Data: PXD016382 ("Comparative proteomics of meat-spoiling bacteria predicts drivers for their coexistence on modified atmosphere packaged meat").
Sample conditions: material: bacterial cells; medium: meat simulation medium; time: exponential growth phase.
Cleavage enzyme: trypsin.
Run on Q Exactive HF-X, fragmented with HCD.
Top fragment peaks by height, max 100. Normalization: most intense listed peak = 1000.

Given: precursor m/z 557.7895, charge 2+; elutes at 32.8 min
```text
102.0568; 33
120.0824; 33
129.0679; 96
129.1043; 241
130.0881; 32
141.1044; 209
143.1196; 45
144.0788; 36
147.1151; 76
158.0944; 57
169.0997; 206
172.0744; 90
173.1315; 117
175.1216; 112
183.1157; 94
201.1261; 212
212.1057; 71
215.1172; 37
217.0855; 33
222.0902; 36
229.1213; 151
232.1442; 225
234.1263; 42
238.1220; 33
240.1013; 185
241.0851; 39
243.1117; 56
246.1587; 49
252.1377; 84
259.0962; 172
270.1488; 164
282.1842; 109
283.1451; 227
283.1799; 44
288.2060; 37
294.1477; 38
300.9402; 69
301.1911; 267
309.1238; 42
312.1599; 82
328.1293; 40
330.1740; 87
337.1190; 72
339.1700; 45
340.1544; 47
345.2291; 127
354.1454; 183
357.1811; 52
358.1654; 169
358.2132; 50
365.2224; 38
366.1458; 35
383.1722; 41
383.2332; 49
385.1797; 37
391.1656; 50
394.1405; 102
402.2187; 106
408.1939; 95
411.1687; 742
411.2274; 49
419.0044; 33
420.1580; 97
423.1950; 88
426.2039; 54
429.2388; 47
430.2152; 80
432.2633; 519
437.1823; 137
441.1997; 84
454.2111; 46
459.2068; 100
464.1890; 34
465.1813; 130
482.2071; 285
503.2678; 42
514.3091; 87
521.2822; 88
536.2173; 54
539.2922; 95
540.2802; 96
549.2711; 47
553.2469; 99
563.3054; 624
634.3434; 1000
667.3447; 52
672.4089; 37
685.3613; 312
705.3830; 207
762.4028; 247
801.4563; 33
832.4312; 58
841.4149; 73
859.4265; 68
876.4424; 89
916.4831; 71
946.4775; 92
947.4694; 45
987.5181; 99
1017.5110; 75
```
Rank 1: PANFPEGTPGK, 99%
PTMs: none
Chemical formula: C50H75N13O16
Calculated mass: 1113.5455 Da
Matched intensity: 19%
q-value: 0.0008
Organism: Brochothrix thermosphacta
Fragment matches: 147.1151 (y1), 301.1911 (y3), 685.3613 (y7), 832.4312 (y8), 946.4775 (y9), 1017.5110 (y10), 169.0997 (b2), 283.1451 (b3), 430.2152 (b4), 129.1043 (y1-H2O), 130.0881 (y1-NH3), 283.1799 (y3-H2O), 667.3447 (y7-H2O), 141.1044 (a2), 402.2187 (a4), 549.2711 (precursor-NH3^2), 102.0568 (immonium E), 120.0824 (immonium F)